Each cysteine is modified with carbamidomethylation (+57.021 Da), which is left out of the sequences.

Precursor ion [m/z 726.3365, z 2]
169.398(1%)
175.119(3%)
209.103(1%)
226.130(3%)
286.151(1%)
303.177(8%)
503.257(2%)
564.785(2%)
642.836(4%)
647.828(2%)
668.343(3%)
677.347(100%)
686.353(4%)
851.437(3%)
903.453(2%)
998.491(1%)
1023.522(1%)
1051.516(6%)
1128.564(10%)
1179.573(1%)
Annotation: y1 at 175.119, b2-H3PO4 at 226.130, y2-NH3 at 286.151, y2 at 303.177, y4 at 503.257, y10++ at 564.785, y11++ at 642.836, precursor-H3PO4++ at 677.347, b8-H3PO4 at 851.437, y8 at 903.453, b10-H3PO4 at 1051.516, y10 at 1128.564, b11-H3PO4 at 1179.573
Peptide: S(ph)RPQGLTEAEQR
Probability correct: 99%
Modifications: phosphorylation on S1
Formula: C55H95N20O24P
Share of listed intensity explained: 91%
Cleavages seen: 6 of 11
Protein match: Nuclear factor NF-kappa-B p100 subunit (NFKB2, Q00653)
Residues: 161-172
Order taken from the database: P3-Q4, G5-E8, A9-E10

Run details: The sample comes from Homo sapiens. Recorded for this sample: strain: U2OS; material: cells; genotype: stable HA-RelA expression; treatment: etoposide; dose: 50 µM; time: 30 min; medium: DMEM with 10% FBS; extract: anti-HA RelA immunoprecipitation, TiO2 phosphopeptide enrichment. Proteins were digested with trypsin. Fragmentation by HCD; spectra measured on Q Exactive HF.